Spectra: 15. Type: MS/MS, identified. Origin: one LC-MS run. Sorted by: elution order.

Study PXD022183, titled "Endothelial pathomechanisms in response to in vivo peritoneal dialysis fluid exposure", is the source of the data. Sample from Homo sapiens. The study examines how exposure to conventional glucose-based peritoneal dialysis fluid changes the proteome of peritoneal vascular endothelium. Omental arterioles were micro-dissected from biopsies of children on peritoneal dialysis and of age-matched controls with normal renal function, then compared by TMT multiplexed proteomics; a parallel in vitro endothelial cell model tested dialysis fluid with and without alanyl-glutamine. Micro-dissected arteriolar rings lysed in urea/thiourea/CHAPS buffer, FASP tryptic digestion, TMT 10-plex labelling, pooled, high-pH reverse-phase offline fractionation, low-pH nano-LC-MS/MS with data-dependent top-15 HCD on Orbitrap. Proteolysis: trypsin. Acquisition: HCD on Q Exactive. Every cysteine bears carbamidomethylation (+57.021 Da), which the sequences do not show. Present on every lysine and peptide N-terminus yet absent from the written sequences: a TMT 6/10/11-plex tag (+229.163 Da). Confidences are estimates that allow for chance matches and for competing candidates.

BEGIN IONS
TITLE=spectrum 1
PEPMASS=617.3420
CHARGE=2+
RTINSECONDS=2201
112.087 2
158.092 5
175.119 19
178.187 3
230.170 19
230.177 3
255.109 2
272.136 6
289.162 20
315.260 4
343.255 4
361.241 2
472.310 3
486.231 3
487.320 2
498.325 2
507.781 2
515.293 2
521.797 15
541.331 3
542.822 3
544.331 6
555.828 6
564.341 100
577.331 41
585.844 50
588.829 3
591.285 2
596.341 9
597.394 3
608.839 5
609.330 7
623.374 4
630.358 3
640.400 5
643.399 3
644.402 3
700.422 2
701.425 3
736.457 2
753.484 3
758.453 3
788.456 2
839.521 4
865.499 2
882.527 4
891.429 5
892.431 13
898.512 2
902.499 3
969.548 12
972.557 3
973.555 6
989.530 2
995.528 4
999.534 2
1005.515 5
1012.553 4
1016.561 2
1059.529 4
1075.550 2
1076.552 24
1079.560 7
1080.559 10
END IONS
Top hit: ISNVGSNSAR
Reliability: 90%
Next best: none
Formula: C47[13C]4H89N16[15N]O18
Calculated mass: 1232.6676 Da
Fragment assignments:
mz,ion
175.12,y1
591.29,y6
891.43,y9
343.26,b1
544.33,b3
643.40,b4
700.42,b5
158.09,y1-NH3
315.26,a1
112.09,imm R-NH3
230.17,intact tag

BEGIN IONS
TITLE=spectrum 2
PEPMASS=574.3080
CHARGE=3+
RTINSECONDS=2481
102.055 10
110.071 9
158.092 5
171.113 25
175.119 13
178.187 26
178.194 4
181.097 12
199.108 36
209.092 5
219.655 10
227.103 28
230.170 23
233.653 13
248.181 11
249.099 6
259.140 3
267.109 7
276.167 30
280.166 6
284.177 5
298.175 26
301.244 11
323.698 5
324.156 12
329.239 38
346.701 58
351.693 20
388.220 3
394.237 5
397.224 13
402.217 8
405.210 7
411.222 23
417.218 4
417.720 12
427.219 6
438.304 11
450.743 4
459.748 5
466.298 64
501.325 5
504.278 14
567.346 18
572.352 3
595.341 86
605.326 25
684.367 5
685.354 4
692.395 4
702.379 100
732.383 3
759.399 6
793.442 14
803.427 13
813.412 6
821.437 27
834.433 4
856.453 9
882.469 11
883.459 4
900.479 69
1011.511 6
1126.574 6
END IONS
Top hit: VHEPEPTPTVETR
Reliability: 99%
Next best: none
Formula: C72[13C]4H122N19[15N]O25
Calculated mass: 1719.8995 Da
Fragment assignments:
mz,ion
175.12,y1
276.17,y2
405.21,y3
504.28,y4
605.33,y5
702.38,y6
351.69,y6^2
803.43,y7
402.22,y7^2
900.48,y8
450.74,y8^2
1126.57,y10
329.24,b1
466.30,b2
233.65,b2^2
595.34,b3
298.18,b3^2
692.40,b4
346.70,b4^2
821.44,b5
411.22,b5^2
459.75,b6^2
158.09,y1-NH3
259.14,y2-NH3
684.37,y6-H2O
685.35,y6-NH3
882.47,y8-H2O
883.46,y8-NH3
1011.51,y9-H2O
301.24,a1
438.30,a2
567.35,a3
793.44,a5
171.11,internal PT-CO
181.10,internal PT-H2O
199.11,internal PT
209.09,internal EP-H2O
227.10,internal EP
249.10,internal HE-H2O
267.11,internal HE
324.16,internal PEP
427.22,internal PTVE
102.06,imm E
110.07,imm H
230.17,intact tag

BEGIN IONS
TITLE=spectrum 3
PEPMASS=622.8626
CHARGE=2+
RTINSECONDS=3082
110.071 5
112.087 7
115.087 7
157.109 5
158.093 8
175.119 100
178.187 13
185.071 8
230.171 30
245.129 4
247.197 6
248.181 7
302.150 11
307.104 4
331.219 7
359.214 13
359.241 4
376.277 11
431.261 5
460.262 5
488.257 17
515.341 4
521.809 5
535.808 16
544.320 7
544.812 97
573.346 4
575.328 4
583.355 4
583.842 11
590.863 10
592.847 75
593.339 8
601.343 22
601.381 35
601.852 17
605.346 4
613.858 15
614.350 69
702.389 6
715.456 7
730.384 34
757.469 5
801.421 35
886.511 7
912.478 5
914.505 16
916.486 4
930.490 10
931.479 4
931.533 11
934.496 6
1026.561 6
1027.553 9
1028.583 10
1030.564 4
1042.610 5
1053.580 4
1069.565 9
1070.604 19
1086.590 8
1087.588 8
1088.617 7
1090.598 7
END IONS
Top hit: EELEALRR
Reliability: 95%
Next best: none
Formula: C50[13C]4H94N15[15N]O17
Calculated mass: 1243.7087 Da
Fragment assignments:
mz,ion
175.12,y1
331.22,y2
515.34,y4
757.47,y6
886.51,y7
359.21,b1
488.26,b2
601.34,b3
730.38,b4
801.42,b5
914.51,b6
1070.60,b7
535.81,b7^2
157.11,y1-H2O
158.09,y1-NH3
1053.58,b7-NH3
460.26,a2
573.35,a3
702.39,a4
1042.61,a7
613.86,p-H2O^2
614.35,p-NH3^2
112.09,imm R-NH3
230.17,intact tag

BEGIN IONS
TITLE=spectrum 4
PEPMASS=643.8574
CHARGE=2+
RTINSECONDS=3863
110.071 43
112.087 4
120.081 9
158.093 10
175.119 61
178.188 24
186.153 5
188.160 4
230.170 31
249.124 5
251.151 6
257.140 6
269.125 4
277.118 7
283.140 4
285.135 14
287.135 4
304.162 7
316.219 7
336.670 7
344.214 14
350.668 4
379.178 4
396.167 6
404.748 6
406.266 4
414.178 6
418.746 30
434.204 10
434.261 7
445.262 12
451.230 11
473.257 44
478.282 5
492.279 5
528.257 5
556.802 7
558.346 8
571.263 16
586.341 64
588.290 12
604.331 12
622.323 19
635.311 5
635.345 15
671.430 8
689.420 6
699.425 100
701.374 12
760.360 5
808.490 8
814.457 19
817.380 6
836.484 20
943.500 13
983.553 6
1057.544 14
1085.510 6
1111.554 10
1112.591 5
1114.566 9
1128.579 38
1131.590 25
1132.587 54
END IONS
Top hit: NELLHFER
Reliability: 99%
Next best: none
Formula: C55[13C]4H92N15[15N]O16
Calculated mass: 1285.6982 Da
Fragment assignments:
mz,ion
175.12,y1
304.16,y2
451.23,y3
588.29,y4
701.37,y5
814.46,y6
943.50,y7
344.21,b1
473.26,b2
586.34,b3
699.43,b4
836.48,b5
418.75,b5^2
983.55,b6
492.28,b6^2
1112.59,b7
556.80,b7^2
158.09,y1-NH3
287.14,y2-NH3
434.20,y3-NH3
571.26,y4-NH3
316.22,a1
445.26,a2
558.35,a3
671.43,a4
808.49,a5
635.35,p-NH3^2
249.12,internal FE-CO
251.15,internal LH
257.14,internal HF-CO
277.12,internal FE
285.14,internal HF
396.17,internal HFE-H2O
414.18,internal HFE
110.07,imm H
112.09,imm R-NH3
120.08,imm F
230.17,intact tag

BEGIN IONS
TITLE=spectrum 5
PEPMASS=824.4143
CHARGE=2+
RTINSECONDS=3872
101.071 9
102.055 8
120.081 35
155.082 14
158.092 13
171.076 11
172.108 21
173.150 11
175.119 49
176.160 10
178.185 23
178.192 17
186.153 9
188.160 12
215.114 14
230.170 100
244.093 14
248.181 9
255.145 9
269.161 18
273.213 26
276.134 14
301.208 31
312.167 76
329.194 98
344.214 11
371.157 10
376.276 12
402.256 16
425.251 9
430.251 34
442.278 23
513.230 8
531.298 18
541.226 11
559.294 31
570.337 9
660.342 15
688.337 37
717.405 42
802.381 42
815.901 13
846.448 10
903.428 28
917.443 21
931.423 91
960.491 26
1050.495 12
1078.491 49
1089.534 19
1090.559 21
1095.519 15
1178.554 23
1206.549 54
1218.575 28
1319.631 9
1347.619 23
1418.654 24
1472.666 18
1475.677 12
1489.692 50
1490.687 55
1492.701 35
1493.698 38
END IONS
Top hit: AEEENEFQIPGR
Reliability: 99%
Next best: none
Formula: C68[13C]4H111N18[15N]O25
Calculated mass: 1646.8103 Da
Fragment assignments:
mz,ion
175.12,y1
329.19,y3
442.28,y4
570.34,y5
717.41,y6
846.45,y7
960.49,y8
1089.53,y9
1218.58,y10
1347.62,y11
301.21,b1
430.25,b2
559.29,b3
688.34,b4
802.38,b5
931.42,b6
1078.49,b7
1206.55,b8
1319.63,b9
158.09,y1-NH3
215.11,y2-NH3
312.17,y3-NH3
425.25,y4-NH3
273.21,a1
402.26,a2
531.30,a3
660.34,a4
903.43,a6
1050.50,a7
1178.55,a8
815.90,p-NH3^2
155.08,internal PG
244.09,internal EN
276.13,internal FQ
101.07,imm Q
102.06,imm E
120.08,imm F
230.17,intact tag

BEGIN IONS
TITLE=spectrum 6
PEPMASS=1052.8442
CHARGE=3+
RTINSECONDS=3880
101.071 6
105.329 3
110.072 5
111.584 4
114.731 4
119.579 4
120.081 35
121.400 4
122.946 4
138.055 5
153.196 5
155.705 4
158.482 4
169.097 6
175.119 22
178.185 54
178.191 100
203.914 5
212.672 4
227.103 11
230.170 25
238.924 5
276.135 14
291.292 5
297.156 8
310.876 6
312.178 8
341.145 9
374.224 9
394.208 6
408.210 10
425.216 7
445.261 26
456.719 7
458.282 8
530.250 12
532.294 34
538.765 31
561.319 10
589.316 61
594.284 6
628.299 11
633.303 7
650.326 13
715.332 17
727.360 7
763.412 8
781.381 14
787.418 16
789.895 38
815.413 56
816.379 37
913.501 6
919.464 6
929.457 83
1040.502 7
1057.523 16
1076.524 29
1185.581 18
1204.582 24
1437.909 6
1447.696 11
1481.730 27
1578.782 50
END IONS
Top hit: SGASGPENFQVGSMPPAQQQITSGQMHR
Reliability: 99%
Next best: none
Formula: C129[13C]4H211N40[15N]O44S2
Calculated mass: 3155.5080 Da
Fragment assignments:
mz,ion
175.12,y1
312.18,y2
628.30,y5
715.33,y6
816.38,y7
1057.52,y9
1185.58,y10
1481.73,y13
1578.78,y14
789.90,y14^2
374.22,b2
445.26,b3
532.29,b4
589.32,b5
815.41,b7
929.46,b8
1076.52,b9
1204.58,b10
1447.70,b13
456.72,y8-NH3^2
1040.50,y9-NH3
781.38,y14-NH3^2
561.32,a5
787.42,a7
169.10,internal PA
227.10,internal PE
276.14,internal FQ
297.16,internal PAQ
341.15,internal PEN
394.21,internal PPAQ
425.22,internal PAQQ
650.33,internal PPAQQQ
101.07,imm Q
110.07,imm H
120.08,imm F
230.17,intact tag

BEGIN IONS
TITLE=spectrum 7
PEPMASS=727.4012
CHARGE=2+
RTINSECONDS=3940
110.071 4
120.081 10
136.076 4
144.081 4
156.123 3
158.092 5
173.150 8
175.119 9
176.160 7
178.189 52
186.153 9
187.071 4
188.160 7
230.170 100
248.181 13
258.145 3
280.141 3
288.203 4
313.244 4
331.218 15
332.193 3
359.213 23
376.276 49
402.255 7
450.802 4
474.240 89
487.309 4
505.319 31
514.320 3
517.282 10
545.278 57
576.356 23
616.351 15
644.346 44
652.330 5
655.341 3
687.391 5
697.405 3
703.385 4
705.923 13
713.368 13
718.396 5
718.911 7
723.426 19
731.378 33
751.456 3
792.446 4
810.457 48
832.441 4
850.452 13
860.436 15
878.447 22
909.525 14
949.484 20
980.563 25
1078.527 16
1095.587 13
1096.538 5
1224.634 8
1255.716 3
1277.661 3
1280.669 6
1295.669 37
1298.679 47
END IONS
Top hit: EDAVSFAEK
Reliability: 99%
Next best: none
Formula: C59[13C]8H106N12[15N]2O21
Calculated mass: 1452.7866 Da
Fragment assignments:
mz,ion
376.28,y1
505.32,y2
576.36,y3
723.43,y4
810.46,y5
909.53,y6
980.56,y7
1095.59,y8
359.21,b1
474.24,b2
545.28,b3
644.35,b4
731.38,b5
878.45,b6
949.48,b7
1078.53,b8
487.31,y2-H2O
792.45,y5-H2O
713.37,b5-H2O
860.44,b6-H2O
331.22,a1
517.28,a3
616.35,a4
703.39,a5
850.45,a6
718.40,p-H2O^2
187.07,internal DA
258.15,internal AVS
120.08,imm F
230.17,intact tag

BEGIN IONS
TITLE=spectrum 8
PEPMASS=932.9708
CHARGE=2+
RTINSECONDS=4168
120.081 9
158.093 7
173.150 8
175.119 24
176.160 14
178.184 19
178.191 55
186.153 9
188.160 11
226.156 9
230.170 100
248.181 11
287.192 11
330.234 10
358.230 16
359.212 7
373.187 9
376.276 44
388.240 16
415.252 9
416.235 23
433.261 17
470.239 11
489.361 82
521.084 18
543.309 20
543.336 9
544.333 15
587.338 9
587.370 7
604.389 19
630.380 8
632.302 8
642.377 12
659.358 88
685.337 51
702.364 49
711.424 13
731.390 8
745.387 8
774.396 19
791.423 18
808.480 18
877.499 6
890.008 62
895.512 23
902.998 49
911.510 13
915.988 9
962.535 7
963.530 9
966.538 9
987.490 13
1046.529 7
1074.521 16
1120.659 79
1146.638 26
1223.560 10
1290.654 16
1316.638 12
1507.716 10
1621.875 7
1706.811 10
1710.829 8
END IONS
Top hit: QGQVCGQSPPFQFR
Reliability: 90%
Next best: none
Formula: C79[13C]4H126N23[15N]O23S
Calculated mass: 1863.9253 Da
Fragment assignments:
mz,ion
175.12,y1
791.42,y6
1223.56,y10
1507.72,y13
358.23,b1
415.25,b2
543.31,b3
642.38,b4
987.49,b7
1074.52,b8
158.09,y1-NH3
774.40,y6-NH3
330.23,a1
1046.53,a8
120.08,imm F
230.17,intact tag

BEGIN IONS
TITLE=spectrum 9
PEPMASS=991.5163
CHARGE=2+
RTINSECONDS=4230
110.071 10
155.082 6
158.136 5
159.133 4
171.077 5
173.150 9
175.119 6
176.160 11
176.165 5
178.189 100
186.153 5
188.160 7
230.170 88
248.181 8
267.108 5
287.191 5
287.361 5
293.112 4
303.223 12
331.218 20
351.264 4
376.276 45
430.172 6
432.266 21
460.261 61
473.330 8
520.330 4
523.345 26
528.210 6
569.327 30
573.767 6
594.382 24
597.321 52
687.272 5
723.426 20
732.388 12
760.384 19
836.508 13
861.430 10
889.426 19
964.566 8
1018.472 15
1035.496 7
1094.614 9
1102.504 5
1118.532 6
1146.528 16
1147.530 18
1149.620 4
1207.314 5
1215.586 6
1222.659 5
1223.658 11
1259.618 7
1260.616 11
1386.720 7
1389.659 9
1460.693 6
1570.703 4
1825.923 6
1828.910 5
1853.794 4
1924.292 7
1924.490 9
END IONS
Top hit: TEHYEEQIEAFK
Reliability: 99%
Next best: none
Formula: C84[13C]8H138N18[15N]2O28
Calculated mass: 1981.0199 Da
Fragment assignments:
mz,ion
376.28,y1
523.35,y2
594.38,y3
723.43,y4
836.51,y5
964.57,y6
1222.66,y8
331.22,b1
460.26,b2
597.32,b3
760.38,b4
889.43,b5
1018.47,b6
1146.53,b7
573.77,b7^2
1259.62,b8
303.22,a1
432.27,a2
569.33,a3
732.39,a4
861.43,a5
1118.53,a7
267.11,internal EH
293.11,internal YE
430.17,internal EHY
110.07,imm H
230.17,intact tag
1147.53,b7+i

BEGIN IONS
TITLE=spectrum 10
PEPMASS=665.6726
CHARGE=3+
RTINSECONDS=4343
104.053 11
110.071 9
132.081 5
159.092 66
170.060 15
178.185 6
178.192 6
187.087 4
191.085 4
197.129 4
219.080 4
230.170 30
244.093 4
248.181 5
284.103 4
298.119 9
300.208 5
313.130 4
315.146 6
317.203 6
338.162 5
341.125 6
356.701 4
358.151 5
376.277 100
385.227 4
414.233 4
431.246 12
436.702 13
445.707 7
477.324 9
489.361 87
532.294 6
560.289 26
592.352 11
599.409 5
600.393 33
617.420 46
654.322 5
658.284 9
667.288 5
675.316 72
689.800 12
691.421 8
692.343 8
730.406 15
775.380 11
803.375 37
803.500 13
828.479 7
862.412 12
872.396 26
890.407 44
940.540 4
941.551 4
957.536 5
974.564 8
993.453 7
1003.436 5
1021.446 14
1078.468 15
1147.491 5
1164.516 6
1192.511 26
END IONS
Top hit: SNEDQSMGNWQIK
Reliability: 99%
Next best: none
Formula: C79[13C]8H137N21[15N]2O28S
Calculated mass: 1993.9933 Da
Fragment assignments:
mz,ion
376.28,y1
489.36,y2
617.42,y3
803.50,y4
974.56,y6
317.20,b1
431.25,b2
560.29,b3
675.32,b4
803.38,b5
890.41,b6
1021.45,b7
1078.47,b8
1192.51,b9
599.41,y3-H2O
600.39,y3-NH3
957.54,y6-NH3
658.28,b4-NH3
872.40,b6-H2O
1003.44,b7-H2O
532.29,a3
775.38,a5
862.41,a6
993.45,a7
1164.52,a9
191.09,internal SM-CO
219.08,internal SM
244.09,internal NE
315.15,internal WQ
358.15,internal GNW
104.05,imm M
159.09,imm W
230.17,intact tag

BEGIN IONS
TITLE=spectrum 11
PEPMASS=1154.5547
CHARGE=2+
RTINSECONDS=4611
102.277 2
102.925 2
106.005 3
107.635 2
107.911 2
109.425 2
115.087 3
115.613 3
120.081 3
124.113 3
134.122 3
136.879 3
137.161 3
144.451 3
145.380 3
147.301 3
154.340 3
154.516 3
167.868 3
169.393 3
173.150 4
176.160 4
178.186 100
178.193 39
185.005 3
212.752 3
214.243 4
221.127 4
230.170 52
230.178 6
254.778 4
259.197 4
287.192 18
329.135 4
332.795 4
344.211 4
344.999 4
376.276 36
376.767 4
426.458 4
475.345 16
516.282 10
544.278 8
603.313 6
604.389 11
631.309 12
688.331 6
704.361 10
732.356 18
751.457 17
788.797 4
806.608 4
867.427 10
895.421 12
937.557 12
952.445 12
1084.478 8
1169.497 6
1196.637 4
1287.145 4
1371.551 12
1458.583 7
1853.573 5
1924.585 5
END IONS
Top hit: GPCSTYGCGSDSVFEVK
Reliability: 99%
Next best: none
Formula: C93[13C]8H156N22[15N]2O33S2
Calculated mass: 2307.0917 Da
Fragment assignments:
mz,ion
376.28,y1
475.35,y2
604.39,y3
751.46,y4
937.56,y6
1196.64,y9
287.19,b1
544.28,b3
631.31,b4
732.36,b5
895.42,b6
952.45,b7
1169.50,b9
1371.55,b11
1458.58,b12
259.20,a1
516.28,a3
603.31,a4
704.36,a5
867.43,a6
120.08,imm F
230.17,intact tag

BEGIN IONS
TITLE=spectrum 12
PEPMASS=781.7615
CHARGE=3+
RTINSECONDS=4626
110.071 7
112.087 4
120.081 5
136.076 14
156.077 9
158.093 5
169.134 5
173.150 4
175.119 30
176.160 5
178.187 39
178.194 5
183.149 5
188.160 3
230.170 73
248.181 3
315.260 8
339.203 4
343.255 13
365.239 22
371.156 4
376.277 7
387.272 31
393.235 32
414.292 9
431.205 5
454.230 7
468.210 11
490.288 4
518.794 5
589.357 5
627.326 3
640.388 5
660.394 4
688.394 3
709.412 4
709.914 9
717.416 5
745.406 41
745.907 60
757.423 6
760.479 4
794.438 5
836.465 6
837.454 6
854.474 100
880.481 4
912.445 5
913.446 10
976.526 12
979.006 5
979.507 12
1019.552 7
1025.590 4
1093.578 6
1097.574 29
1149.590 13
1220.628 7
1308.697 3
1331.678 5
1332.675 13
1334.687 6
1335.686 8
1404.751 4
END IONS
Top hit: YPVAGYRPLQDPPSADLVR
Reliability: 99%
Next best: none
Formula: C104[13C]4H168N27[15N]O30
Calculated mass: 2342.2586 Da
Fragment assignments:
mz,ion
175.12,y1
387.27,y3
757.42,y7
854.47,y8
393.24,b1
490.29,b2
589.36,b3
660.39,b4
717.42,b5
880.48,b6
518.79,b7^2
745.41,b11^2
979.01,b16^2
158.09,y1-NH3
836.47,y8-H2O
837.45,y8-NH3
1019.55,b7-NH3
365.24,a1
339.20,internal PLQ
371.16,internal PSAD
454.23,internal PLQD
468.21,internal PPSAD
112.09,imm R-NH3
136.08,imm Y
230.17,intact tag
745.91,b11^2+i
979.51,b16^2+i

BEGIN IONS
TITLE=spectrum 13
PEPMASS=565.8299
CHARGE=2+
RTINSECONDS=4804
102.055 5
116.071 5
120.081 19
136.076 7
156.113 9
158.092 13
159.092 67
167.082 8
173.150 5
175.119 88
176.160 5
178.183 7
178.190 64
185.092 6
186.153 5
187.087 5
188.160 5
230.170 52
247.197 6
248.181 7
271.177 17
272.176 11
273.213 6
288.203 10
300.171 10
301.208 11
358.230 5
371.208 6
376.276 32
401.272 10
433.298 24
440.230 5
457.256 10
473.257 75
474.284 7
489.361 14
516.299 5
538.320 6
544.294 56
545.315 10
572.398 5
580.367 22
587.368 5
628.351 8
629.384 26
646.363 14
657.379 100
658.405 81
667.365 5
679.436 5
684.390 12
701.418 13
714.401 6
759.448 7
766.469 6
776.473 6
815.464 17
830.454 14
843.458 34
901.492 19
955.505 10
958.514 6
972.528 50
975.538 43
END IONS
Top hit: AGDALWLR
Reliability: 99%
Next best: none
Formula: C49[13C]4H84N13[15N]O13
Calculated mass: 1129.6447 Da
Fragment assignments:
mz,ion
175.12,y1
288.20,y2
474.28,y3
587.37,y4
658.41,y5
830.45,y7
301.21,b1
358.23,b2
473.26,b3
544.29,b4
657.38,b5
843.46,b6
158.09,y1-NH3
271.18,y2-NH3
457.26,y3-NH3
273.21,a1
516.30,a4
629.38,a5
815.46,a6
272.18,internal LW-CO
300.17,internal LW
371.21,internal ALW
159.09,imm W
230.17,intact tag

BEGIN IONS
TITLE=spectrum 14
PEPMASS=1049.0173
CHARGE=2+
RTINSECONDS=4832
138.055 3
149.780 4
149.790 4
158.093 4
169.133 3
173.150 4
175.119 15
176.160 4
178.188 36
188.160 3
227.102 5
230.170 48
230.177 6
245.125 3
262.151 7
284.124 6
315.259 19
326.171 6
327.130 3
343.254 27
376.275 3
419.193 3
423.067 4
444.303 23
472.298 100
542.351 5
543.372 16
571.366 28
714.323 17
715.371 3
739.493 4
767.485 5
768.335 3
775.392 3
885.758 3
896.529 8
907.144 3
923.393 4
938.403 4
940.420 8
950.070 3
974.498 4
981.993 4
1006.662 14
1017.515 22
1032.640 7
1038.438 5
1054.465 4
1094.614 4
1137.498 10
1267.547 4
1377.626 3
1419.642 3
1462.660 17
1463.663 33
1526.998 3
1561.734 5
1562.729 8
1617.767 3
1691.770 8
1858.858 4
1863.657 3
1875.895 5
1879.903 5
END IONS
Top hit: LEVPVEM[Oxidation]NPEGYMTSR
Reliability: 99%
Next best: none
Formula: C87[13C]4H146N21[15N]O30S2
Calculated mass: 2096.0121 Da
Fragment assignments:
mz,ion
175.12,y1
262.15,y2
714.32,y6
940.42,y8
1054.47,y9
343.25,b1
472.30,b2
571.37,b3
767.49,b5
896.53,b6
158.09,y1-NH3
245.13,y2-NH3
923.39,y8-NH3
1137.50,y10-CH4SO
1462.66,y13-CH4SO
1561.73,y14-CH4SO
315.26,a1
444.30,a2
543.37,a3
739.49,a5
227.10,internal PE
284.12,internal PEG
326.17,internal EVP
230.17,intact tag
1562.73,y14-CH4SO+i

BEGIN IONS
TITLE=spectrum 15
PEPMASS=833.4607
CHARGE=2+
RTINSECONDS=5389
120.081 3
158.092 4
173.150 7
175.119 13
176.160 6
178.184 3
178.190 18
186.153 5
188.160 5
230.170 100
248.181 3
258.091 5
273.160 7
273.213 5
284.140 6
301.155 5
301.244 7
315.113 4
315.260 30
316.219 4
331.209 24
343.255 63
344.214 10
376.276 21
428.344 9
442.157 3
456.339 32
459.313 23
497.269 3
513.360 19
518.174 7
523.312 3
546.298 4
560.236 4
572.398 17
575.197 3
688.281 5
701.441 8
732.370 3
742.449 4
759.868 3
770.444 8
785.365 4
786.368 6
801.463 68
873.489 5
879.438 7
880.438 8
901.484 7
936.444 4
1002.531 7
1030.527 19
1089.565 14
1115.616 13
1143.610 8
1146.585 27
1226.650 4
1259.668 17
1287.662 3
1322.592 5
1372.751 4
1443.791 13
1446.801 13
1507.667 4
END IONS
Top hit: LLGPCMEIM[Oxidation]K
Reliability: 99%
Next best: none
Formula: C67[13C]8H130N14[15N]2O19S3
Calculated mass: 1664.9069 Da
Fragment assignments:
mz,ion
376.28,y1
523.31,y2
343.26,b1
456.34,b2
513.36,b3
770.44,b5
901.48,b6
1030.53,b7
1143.61,b8
459.31,y2-CH4SO
572.40,y3-CH4SO
701.44,y4-CH4SO
1089.57,y7-CH4SO
1146.59,y8-CH4SO
1259.67,y9-CH4SO
1226.65,b9-CH4SO
315.26,a1
428.34,a2
742.45,a5
873.49,a6
1002.53,a7
1115.62,a8
801.46,p-CH4SO^2
315.11,internal GPC
518.17,internal PCME
230.17,intact tag